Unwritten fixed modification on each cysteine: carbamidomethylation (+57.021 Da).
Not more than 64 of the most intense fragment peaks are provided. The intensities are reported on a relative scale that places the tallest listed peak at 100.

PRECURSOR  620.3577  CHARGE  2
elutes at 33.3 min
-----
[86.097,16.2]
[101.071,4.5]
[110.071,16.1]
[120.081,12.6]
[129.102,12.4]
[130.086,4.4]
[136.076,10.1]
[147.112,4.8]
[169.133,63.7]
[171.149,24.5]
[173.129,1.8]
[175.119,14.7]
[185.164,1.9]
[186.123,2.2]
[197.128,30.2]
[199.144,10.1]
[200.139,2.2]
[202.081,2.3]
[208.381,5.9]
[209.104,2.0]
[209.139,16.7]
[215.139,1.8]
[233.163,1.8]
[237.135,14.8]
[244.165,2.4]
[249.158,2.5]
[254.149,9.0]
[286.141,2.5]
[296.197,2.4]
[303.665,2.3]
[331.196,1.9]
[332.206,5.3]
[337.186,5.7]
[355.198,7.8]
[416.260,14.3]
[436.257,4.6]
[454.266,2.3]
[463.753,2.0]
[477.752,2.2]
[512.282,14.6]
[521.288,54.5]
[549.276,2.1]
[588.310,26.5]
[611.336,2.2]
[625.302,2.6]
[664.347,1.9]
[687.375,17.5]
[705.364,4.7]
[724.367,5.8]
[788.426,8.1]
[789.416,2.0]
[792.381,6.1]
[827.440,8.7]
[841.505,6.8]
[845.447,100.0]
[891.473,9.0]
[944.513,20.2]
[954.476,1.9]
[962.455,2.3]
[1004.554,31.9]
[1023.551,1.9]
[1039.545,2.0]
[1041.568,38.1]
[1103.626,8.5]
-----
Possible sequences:
#1 VVPVGTVGDLQR - 99%
Elemental formula: C54H94N16O17
Calculated monoisotopic mass: 1238.6983 Da
Precursor mass error: +2.1 ppm
Bond coverage: 8 of 11
Protein: Aminopeptidase P family protein (DPR02_34460, A0AAQ0F641)
Location: 420-431
Fragment assignments: L/I immonium (86.097), Q immonium (101.071), internal-VP-CO (169.133), a2 (171.149), y1 (175.119), internal-VP (197.128), b2 (199.144), internal-PVG (254.149), internal-GDL (286.141), b3 (296.197), internal-PVGT (355.198), y3 (416.260), internal-PVGTV (454.266), y9-H2O²⁺ (463.753), y10-H2O²⁺ (512.282), y10²⁺ (521.288), y5 (588.310), y6 (687.375), y7 (788.426), y8-H2O (827.440), y8 (845.447), y9 (944.513), y10-H2O (1023.551), y10 (1041.568)

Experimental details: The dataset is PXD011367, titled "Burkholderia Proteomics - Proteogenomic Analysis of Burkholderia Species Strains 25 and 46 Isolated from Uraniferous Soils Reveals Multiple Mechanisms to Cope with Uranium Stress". Derived from Burkholderia sp. H5.7(2011). The sample: strain: SRS-46; genome: SAMN08567954; material: cells; treatment: uranyl nitrate; dose: 1000 µM uranium; time: 1 day; medium: 4 M medium with 0.04% yeast extract. Cleaved with trypsin. Tandem mass spectra were obtained on Q Exactive.